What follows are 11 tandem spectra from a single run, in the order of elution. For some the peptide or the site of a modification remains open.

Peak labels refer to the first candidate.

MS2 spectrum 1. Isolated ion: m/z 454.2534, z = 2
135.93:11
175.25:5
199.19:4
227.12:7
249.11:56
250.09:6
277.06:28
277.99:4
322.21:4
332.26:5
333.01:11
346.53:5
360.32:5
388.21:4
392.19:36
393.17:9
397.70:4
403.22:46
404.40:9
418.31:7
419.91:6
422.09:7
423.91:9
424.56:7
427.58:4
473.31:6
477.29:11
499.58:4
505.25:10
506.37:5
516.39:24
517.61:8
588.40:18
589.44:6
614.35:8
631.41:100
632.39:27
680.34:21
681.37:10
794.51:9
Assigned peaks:
135.93  immonium Y
175.25  y1
249.11  a2
277.06  b2
392.19  b3
393.17  b3 13C
397.70  y6++
403.22  y3
404.40  y3 13C
477.29  a4
505.25  b4
516.39  y4
614.35  y5-NH3
631.41  y5
632.39  y5 13C
794.51  y6
Interpretation: LYDLGK(+43.01)R (90%)

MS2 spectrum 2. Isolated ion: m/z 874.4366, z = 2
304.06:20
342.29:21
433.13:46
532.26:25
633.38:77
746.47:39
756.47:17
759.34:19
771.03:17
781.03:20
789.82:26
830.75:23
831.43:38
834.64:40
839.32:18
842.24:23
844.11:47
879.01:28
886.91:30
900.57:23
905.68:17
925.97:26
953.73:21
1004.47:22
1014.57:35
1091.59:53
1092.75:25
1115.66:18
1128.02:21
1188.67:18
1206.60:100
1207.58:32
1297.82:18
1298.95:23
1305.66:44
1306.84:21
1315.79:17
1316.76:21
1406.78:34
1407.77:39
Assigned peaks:
342.29  b3
433.13  y3
532.26  y4
633.38  y5
746.47  y6
1004.47  y8
1091.59  y9
1092.75  y9 13C
1115.66  b10
1188.67  a11 or y10-H2O
1206.60  y10
1207.58  y10 13C
1305.66  y11
1306.84  y11 13C
1315.79  b12
1406.78  y12
Interpretation: VAK(+43.01)TVDSEELTVEER (90%)

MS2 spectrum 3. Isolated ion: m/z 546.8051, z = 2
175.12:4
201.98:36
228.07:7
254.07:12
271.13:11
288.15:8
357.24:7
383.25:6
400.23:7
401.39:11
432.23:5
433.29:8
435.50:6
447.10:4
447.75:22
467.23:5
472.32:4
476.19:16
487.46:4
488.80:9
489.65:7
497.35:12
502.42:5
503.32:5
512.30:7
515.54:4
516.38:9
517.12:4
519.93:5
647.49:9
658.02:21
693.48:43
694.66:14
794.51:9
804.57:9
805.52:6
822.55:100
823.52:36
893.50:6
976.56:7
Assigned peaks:
175.12  y1
254.07  b2-NH3
271.13  b2
288.15  y2
400.23  b3
401.39  y3
497.35  y7++
512.30  y4-H2O
693.48  y5
694.66  y5 13C
804.57  y6-H2O
822.55  y6
823.52  y6 13C
976.56  y7-NH3
Interpretation: VK(+43.01)EYELLR (85%); or (+43.01)-VKEYELLR (5%)

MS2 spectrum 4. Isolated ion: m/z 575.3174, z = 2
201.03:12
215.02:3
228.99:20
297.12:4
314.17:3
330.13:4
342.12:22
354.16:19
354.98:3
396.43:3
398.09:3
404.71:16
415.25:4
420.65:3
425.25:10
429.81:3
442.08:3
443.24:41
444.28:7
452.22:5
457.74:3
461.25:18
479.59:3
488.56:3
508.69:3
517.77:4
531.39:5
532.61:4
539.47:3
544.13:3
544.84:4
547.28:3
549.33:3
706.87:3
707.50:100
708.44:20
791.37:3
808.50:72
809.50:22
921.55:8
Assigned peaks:
201.03  a2
228.99  b2
314.17  a3
342.12  b3
354.16  y5++
404.71  y6++
415.25  a4
425.25  b4-H2O
443.24  b4
444.28  b4 13C
461.25  y7++
517.77  y8++
707.50  y5
708.44  y5 13C
791.37  y6-NH3
808.50  y6
809.50  y6 13C
921.55  y7
Interpretation: DLITPTYK(+43.01)R (85%); or other (15%)

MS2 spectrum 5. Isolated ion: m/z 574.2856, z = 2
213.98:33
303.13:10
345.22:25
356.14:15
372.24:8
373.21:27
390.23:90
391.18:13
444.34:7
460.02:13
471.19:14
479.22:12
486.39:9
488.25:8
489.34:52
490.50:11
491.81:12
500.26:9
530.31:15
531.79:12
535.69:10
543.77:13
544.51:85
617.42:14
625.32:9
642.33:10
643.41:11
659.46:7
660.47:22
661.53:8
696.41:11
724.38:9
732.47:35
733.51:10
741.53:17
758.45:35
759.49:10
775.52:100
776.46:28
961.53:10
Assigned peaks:
303.13  y2
345.22  a2
372.24  y3-H2O
373.21  b2
390.23  y3
391.18  y3 13C
488.25  b3
489.34  y4
490.50  y4 13C
642.33  b4-NH3
643.41  y5-NH3
659.46  b4
660.47  y5
661.53  y5 13C
758.45  b5
759.49  b5 13C
775.52  y6
776.46  y6 13C
961.53  y7
Interpretation: WWDK(+43.01)VSQR (90%)

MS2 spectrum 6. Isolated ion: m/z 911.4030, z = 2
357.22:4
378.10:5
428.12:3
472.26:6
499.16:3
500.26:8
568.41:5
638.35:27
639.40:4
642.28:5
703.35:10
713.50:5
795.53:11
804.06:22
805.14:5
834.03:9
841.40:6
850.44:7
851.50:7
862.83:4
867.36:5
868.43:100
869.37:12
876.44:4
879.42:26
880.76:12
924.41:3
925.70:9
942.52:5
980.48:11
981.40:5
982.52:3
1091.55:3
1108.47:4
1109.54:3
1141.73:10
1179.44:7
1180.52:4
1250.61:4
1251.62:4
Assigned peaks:
568.41  y4
642.28  b6
713.50  b7
804.06  y14++
841.40  b8
879.42  y7
924.41  b9-H2O
942.52  b9
980.48  y8
981.40  y8 13C
1091.55  y9-NH3
1108.47  y9
1109.54  y9 13C
1179.44  y10
1180.52  y10 13C
1250.61  y11
Interpretation: VDPMQAAQTPVDDMM(+15.99)R as its M+1 isotope (45%); or VDPMQAAQTPVDDM(+15.99)MR as its M+1 isotope (45%)

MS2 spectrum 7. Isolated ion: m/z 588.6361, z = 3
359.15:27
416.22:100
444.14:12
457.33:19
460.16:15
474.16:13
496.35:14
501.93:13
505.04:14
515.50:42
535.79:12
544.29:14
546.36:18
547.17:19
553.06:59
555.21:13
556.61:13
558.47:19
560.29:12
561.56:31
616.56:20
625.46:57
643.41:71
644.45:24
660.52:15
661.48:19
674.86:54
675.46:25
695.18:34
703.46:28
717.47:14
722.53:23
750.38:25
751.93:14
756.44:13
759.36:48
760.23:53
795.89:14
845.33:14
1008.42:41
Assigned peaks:
359.15  y3 or a4
416.22  y4
460.16  y9++ or y13+++
505.04  b9++
515.50  y5
561.56  b10++
625.46  b12++
643.41  y7
644.45  y7 13C
674.86  b13++
703.46  b14++
756.44  y8
760.23  b15++
795.89  b16++
845.33  b8
1008.42  b9
Interpretation: AEGEAESK(+43.01)YLAGVGIAR (85%); or other (15%)

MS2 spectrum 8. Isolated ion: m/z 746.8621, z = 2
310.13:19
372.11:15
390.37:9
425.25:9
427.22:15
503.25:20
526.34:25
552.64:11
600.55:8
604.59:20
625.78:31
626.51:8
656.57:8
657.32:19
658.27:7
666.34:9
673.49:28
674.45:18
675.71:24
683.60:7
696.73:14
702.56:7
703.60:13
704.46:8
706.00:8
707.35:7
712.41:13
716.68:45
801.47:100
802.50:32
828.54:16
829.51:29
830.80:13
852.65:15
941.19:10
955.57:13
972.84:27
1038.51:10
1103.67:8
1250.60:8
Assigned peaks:
310.13  y2
372.11  b3-H2O
390.37  b3
425.25  y3
503.25  b4-H2O
526.34  y4
552.64  y9++
625.78  y10++
656.57  y5-NH3
673.49  y5
712.41  y6-H2O
801.47  y7
802.50  y7 13C
955.57  y8-NH3
1103.67  y9
1250.60  y10
Interpretation: ELFMK(+43.01)AGFTDYK (90%)

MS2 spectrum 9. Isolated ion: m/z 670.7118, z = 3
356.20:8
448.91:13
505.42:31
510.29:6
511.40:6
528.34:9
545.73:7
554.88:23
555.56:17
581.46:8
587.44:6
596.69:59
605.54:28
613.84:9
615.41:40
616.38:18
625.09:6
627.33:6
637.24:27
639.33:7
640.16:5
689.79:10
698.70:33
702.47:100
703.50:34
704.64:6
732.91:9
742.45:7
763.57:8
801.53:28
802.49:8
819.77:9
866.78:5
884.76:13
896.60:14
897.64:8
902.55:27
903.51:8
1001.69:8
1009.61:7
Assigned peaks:
356.20  b3
448.91  b9++
505.42  b10++
510.29  b5-H2O
528.34  b5
554.88  b11++
596.69  b12-H2O++
605.54  b12++
615.41  y5
616.38  y5 13C
698.70  b14++
702.47  y6
703.50  y6 13C
801.53  y7
884.76  y17++
896.60  b9
897.64  b9 13C
902.55  y8
903.51  y8 13C
1001.69  y9
1009.61  b10
Interpretation: AK(+43.01)ITAPDGVLVTVSPETLR (60%); or (+43.01)-AKITAPDGVLVTVSPETLR (25%); or other (15%)

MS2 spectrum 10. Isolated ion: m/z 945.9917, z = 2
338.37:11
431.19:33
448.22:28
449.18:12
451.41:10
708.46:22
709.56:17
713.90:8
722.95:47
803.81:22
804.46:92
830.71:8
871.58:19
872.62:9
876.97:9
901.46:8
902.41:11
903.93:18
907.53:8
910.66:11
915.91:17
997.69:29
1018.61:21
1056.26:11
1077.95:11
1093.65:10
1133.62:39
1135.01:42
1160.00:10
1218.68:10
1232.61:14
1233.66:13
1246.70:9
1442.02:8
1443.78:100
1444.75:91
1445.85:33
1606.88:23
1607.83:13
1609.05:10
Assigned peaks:
338.37  y2
431.19  b3-NH3
448.22  b3
449.18  b3 13C
451.41  y3
708.46  y6
803.81  y13++
871.58  y7
872.62  y7 13C
1018.61  y8
1133.62  y9
1232.61  y10
1233.66  y10 13C
1443.78  y12
1444.75  y12 13C
1606.88  y13
1607.83  y13 13C
Interpretation: (+43.01)-KLYPNVDFYSGLIYR (75%); or K(+43.01)LYPNVDFYSGLIYR (10%)

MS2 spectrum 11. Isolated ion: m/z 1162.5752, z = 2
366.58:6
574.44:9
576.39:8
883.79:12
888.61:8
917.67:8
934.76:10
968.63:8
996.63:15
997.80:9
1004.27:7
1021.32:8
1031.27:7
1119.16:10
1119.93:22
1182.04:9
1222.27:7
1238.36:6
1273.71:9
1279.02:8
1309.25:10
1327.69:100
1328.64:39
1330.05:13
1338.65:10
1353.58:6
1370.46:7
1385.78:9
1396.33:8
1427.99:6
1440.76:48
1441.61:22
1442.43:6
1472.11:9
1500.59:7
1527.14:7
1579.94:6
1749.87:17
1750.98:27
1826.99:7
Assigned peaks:
574.44  b5
883.79  b8
888.61  y8
968.63  a9
996.63  b9
997.80  b9 13C
1031.27  y19++
1327.69  y12
1328.64  y12 13C
1440.76  y13
1441.61  y13 13C
1749.87  y16
Interpretation: M(+15.99)DPDVPLVIPEVNPEAMADVR as its M+1 isotope (70%); or other (30%)

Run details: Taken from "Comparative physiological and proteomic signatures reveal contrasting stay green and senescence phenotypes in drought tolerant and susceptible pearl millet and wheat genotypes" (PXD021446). Species in the dataset: Triticum aestivum and [Pennisetum] glaucum subsp. monodii. Conditions of this sample: extract: total protein, SDS-PAGE pre-fractionated, in-gel tryptic digest. Proteolysis was carried out with trypsin. Measured on LTQ Orbitrap Elite (CID). Expect fragment mass errors of up to 0.5 m/z.